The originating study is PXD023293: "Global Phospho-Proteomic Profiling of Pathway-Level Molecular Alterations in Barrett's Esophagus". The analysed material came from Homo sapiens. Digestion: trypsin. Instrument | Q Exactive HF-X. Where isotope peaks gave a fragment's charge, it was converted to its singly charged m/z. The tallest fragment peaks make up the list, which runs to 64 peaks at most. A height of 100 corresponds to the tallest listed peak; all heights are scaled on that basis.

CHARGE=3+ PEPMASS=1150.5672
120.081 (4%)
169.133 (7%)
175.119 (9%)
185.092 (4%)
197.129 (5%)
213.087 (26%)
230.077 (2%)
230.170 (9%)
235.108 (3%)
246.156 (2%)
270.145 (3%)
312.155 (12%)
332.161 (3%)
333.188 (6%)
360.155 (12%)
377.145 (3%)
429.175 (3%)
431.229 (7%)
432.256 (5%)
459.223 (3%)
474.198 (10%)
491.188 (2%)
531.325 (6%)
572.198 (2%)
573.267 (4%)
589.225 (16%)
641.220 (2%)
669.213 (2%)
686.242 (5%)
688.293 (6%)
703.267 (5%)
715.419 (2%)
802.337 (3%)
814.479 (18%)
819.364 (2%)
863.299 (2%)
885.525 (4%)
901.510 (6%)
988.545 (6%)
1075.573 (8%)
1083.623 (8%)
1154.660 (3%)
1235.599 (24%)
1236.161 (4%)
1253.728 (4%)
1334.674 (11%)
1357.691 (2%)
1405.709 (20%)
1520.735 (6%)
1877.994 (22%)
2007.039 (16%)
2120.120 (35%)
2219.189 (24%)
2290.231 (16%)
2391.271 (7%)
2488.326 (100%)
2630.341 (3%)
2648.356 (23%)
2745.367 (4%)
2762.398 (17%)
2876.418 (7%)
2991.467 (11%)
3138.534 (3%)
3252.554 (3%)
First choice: VPDFNDNC(cam)PTAVLEK(tmt)DAVC(cam)SSSPSVVVSAR, near certain
Modifications: carbamidomethylation on C8, a TMT 6/10/11-plex tag on K15 and carbamidomethylation on C19; Formula: C143[13C]4H238N39[15N]O51S2; Theoretical neutral mass: 3448.6806 Da; Mass error: -0.2 ppm; Explained intensity: 91%; Bond coverage: 26 of 29; Organism: Homo sapiens; Neutral mass: 3448.680 Da
Fragment assignments: 120.081 [immonium F], 169.133 [a2], 175.119 [y1], 185.092 [int(SP)], 197.129 [b2], 213.087 [int(PD)], 230.077 [int(ND)], 230.170 [intact tag], 246.156 [y2], 270.145 [int(PTA)], 312.155 [b3], 333.188 [y3], 360.155 [int(PDF)], 377.145 [int(DFN)], 431.229 [a4], 432.256 [y4], 459.223 [b4], 474.198 [int(PDFN)], 491.188 [int(FNDN)], 531.325 [y5], 573.267 [b5], 589.225 [int(PDFND)], 688.293 [b6], 703.267 [int(PDFNDN)], 715.419 [int(LEK(tmt)D)], 802.337 [b7], 814.479 [y8], 901.510 [y9], 988.545 [y10], 1075.573 [y11], 1235.599 [y12], 1236.161 [y22-NH3++], 1334.674 [y13], 1405.709 [y14], 1520.735 [y15], 1877.994 [y16], 2007.039 [y17], 2120.120 [y18], 2219.189 [y19], 2290.231 [y20], 2391.271 [y21], 2488.326 [y22], 2630.341 [y23-H2O], 2648.356 [y23], 2745.367 [y24-NH3], 2762.398 [y24], 2991.467 [y26], 3138.534 [y27]